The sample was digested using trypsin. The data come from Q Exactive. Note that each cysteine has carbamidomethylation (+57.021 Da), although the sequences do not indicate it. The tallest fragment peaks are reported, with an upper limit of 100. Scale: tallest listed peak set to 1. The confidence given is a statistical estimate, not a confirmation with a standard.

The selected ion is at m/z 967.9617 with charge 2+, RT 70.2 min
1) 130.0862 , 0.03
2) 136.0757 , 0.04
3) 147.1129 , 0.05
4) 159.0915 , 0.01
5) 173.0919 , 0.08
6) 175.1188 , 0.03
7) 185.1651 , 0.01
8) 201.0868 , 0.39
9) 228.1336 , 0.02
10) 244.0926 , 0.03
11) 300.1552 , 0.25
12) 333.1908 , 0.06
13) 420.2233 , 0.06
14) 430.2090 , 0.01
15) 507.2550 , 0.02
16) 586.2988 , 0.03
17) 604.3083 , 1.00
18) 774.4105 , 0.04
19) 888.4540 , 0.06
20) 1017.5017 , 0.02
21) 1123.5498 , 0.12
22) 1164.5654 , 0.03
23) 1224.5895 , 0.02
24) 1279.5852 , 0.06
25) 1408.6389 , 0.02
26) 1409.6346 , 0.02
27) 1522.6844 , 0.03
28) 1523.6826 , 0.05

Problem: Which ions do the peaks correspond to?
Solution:
y1-17 130.0862
y1 147.1129
Imm-W 159.0915
a2 173.0919
b2 201.0868
int LN 228.1336
int NE 244.0926
b3 300.1552
y2 333.1908
y3 420.2233
y4 507.2550
y5-18 586.2988
y5 604.3083
y7 774.4105
y8 888.4540
y9 1017.5017
y10 1164.5654
y11 1279.5852
y12 1408.6389
y12 13C 1409.6346
y13 1522.6844

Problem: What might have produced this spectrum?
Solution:
* AEVLNEDFENGIPSSWK (confidence 99%)